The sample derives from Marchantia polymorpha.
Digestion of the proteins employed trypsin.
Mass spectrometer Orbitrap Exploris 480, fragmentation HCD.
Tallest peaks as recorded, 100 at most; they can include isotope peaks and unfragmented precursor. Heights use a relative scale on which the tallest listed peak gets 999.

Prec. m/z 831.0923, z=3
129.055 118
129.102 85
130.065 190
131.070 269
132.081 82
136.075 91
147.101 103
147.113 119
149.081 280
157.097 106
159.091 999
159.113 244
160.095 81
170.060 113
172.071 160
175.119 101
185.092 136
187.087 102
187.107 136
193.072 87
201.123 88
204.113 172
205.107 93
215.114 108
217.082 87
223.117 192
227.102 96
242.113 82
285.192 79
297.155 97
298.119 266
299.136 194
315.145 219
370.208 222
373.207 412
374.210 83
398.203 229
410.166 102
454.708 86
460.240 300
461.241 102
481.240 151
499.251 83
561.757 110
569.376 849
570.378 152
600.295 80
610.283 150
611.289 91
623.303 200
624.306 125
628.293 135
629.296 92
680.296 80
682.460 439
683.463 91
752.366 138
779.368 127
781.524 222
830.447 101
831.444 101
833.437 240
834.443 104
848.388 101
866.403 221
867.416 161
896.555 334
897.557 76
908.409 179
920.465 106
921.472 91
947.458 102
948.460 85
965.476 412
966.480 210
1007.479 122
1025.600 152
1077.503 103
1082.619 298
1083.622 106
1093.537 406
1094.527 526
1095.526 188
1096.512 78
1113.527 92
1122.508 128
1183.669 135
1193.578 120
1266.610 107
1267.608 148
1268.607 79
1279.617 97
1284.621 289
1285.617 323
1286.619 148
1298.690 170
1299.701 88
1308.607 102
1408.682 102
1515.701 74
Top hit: SVPSHEQTVEVDTGEDVLPVVVR
Confidence in the match: very high, 99%
Mods: none; Elemental formula: C107H175N29O39; Share of listed intensity explained: 30%; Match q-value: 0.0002; Precursor neutral mass: 2490.255 Da; Order not fixed by the main ion series: S1-V2, P3-T8, E10-V11, P19-V22
Labelled peaks: a2 at 159.11 | y1 at 175.12 | b2 at 187.11 | y5²⁺ at 285.19 | y5 at 569.38 | y5 iso1 at 570.38 | internal-PSHEQT at 680.30 | y6 at 682.46 | y6 iso1 at 683.46 | y7 at 781.52 | b8-H2O at 848.39 | b8 at 866.40 | y8 at 896.56 | y8 iso1 at 897.56 | b9-H2O at 947.46 | b9-H2O iso1 at 948.46 | b9 at 965.48 | b9 iso1 at 966.48 | y9 at 1025.60 | y10 at 1082.62 | y10 iso1 at 1083.62 | y11 at 1183.67 | b11 at 1193.58 | y12 at 1298.69 | y12 iso1 at 1299.70 | b12 at 1308.61